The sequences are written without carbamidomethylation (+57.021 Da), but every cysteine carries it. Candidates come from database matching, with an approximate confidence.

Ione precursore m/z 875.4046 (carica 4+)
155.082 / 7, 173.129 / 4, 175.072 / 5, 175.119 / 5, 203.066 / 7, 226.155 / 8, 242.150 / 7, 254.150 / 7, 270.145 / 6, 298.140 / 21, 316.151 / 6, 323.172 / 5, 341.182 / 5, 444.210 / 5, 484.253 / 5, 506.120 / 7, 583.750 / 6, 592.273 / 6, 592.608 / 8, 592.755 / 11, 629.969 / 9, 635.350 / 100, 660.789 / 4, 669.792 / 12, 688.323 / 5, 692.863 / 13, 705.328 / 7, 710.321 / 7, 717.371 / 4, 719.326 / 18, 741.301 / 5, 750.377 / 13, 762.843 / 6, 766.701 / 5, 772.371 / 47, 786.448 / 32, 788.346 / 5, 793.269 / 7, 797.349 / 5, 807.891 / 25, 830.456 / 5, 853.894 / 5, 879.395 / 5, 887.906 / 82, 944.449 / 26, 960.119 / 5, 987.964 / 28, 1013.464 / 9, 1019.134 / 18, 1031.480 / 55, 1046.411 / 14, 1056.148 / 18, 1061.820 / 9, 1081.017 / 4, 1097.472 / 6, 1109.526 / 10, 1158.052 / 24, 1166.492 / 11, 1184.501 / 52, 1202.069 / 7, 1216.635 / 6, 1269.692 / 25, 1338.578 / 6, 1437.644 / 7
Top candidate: DSLQCQDHLSPGVSSLCDDDPGSNKPLSSNLR
Chance of being right: 99%
Mods: only the fixed ones
Formula: C141H228N44O56S2
Theoretical neutral mass: 3497.5787 Da
Bonds covered: 17 of 31
Protein match: Zinc finger protein 827 (ZNF827, Q17R98)
Taxon: Homo sapiens
Observed mass: 3497.589 Da
Peak identities:
155.082 / 7 <internal PG>, 173.129 / 4 <?>, 175.072 / 5 <a2>, 175.119 / 5 <y1>, 203.066 / 7 <b2>, 226.155 / 8 <internal KP>, 242.150 / 7 <internal LQ>, 254.150 / 7 <internal PGV>, 270.145 / 6 <?>, 298.140 / 21 <b3-H2O>, 316.151 / 6 <b3>, 323.172 / 5 <?>, 341.182 / 5 <internal SPGV>, 444.210 / 5 <b4>, 484.253 / 5 <internal PGSNK>, 506.120 / 7 <internal CDDD>, 583.750 / 6 <b10-H2O 2+>, 592.273 / 6 <y16 3+>, 592.608 / 8 <y16 3+ isotope>, 592.755 / 11 <b10 2+>, 629.969 / 9 <y17 3+>, 635.350 / 100 <y12 2+>, 660.789 / 4 <b12-H2O 2+>, 669.792 / 12 <b12 2+>, 688.323 / 5 <?>, 692.863 / 13 <y13 2+>, 705.328 / 7 <?>, 710.321 / 7 <b13-H2O 2+>, 717.371 / 4 <?>, 719.326 / 18 <b13 2+>, 741.301 / 5 <?>, 750.377 / 13 <y14 2+>, 762.843 / 6 <b14 2+>, 766.701 / 5 <?>, 772.371 / 47 <y22 3+>, 786.448 / 32 <y7>, 788.346 / 5 <?>, 793.269 / 7 <?>, 797.349 / 5 <b15-H2O 2+>, 807.891 / 25 <y15 2+>, 830.456 / 5 <?>, 853.894 / 5 <b16-H2O 2+>, 879.395 / 5 <y16-NH3 2+>, 887.906 / 82 <y16 2+>, 944.449 / 26 <y17 2+>, 960.119 / 5 <?>, 987.964 / 28 <y18 2+>, 1013.464 / 9 <?>, 1019.134 / 18 <y28 3+>, 1031.480 / 55 <y19 2+>, 1046.411 / 14 <?>, 1056.148 / 18 <?>, 1061.820 / 9 <y29 3+>, 1081.017 / 4 <y20 2+>, 1097.472 / 6 <b9>, 1109.526 / 10 <y21 2+>, 1158.052 / 24 <y22 2+>, 1166.492 / 11 <b10-H2O>, 1184.501 / 52 <b10>, 1202.069 / 7 <?>, 1216.635 / 6 <?>, 1269.692 / 25 <y12>, 1338.578 / 6 <b12>, 1437.644 / 7 <b13>

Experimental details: Sample source (organism): Homo sapiens. Recorded for this sample: strain: U2OS; material: cells; method: Q Exactive HF; fraction: F2. The proteins underwent trypsin digestion. Spectra were acquired by HCD fragmentation.